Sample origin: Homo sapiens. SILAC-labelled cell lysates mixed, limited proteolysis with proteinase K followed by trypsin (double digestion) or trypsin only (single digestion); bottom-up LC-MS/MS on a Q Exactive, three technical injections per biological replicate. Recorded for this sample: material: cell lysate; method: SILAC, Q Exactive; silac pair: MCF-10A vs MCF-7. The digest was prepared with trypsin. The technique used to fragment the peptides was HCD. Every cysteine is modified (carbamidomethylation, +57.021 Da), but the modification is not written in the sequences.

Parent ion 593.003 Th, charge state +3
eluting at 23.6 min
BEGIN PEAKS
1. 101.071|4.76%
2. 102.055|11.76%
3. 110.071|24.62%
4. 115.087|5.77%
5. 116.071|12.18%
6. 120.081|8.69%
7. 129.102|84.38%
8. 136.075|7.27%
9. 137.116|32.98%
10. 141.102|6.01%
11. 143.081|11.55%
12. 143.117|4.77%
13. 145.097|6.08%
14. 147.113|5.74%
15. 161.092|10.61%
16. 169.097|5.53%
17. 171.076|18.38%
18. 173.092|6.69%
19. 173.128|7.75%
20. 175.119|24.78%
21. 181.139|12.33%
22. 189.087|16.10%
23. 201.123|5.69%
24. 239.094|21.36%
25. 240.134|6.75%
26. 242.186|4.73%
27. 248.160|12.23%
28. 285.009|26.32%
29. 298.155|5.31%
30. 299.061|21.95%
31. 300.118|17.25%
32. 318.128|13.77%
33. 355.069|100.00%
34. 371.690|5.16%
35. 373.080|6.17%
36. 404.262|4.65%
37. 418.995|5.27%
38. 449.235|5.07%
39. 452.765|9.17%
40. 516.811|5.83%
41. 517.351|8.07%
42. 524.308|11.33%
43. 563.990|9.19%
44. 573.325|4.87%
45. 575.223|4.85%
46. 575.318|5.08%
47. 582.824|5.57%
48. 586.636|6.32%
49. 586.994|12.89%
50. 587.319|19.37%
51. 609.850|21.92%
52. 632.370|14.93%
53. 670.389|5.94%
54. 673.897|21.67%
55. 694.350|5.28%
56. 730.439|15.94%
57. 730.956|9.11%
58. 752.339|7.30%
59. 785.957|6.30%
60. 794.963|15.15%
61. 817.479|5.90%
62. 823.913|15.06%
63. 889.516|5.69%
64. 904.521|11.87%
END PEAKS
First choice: STEIKWKSGKDLTKR [0.99]
PTMs: none
Chemical formula: C78H133N23O24
Share of listed intensity explained: 32%
Bond coverage: 11 of 14
Protein match: Protein SET (SET, Q01105)
Protein positions: 168-182
Taxon: Homo sapiens
Residues the ladder does not order: S8-K10, T13-K14
What each peak is: 175.119 = y1, 404.262 = y3, 517.351 = y4, 632.370 = y5, 904.521 = y8, 452.765 = y8^2, 516.811 = y9^2, 609.850 = y10^2, 673.897 = y11^2, 730.439 = y12^2, 794.963 = y13^2, 563.990 = y14^3, 189.087 = b2, 318.128 = b3, 573.325 = b10^2, 785.957 = y13-H2O^2, 171.076 = b2-H2O, 300.118 = b3-H2O, 161.092 = a2, 586.994 = parent-H2O^3, 102.055 = imm E